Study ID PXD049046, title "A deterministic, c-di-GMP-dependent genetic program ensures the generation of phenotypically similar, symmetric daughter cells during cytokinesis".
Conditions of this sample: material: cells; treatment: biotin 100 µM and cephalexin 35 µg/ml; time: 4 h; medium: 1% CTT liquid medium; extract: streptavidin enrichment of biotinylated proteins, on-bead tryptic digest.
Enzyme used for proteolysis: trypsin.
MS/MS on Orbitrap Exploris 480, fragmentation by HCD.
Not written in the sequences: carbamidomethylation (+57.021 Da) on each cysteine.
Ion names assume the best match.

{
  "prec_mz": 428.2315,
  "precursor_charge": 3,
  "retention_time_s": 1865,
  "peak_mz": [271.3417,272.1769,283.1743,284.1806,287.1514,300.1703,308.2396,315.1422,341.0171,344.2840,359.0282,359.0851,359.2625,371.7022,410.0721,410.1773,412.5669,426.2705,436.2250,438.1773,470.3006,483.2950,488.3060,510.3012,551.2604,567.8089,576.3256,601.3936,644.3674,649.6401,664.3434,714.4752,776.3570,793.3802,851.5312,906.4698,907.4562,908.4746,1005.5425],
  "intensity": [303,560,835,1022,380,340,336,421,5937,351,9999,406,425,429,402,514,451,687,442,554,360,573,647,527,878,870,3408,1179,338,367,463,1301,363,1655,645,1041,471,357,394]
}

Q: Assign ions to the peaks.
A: 359.2625 (y3), 426.2705 (y7++), 470.3006 (y4-H2O), 483.2950 (y8++), 488.3060 (y4), 510.3012 (y9-NH3++), 567.8089 (y10-NH3++), 576.3256 (y10++), 601.3936 (y5), 714.4752 (y6), 851.5312 (y7)

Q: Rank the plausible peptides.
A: MDANHLLELVK, secure, 99%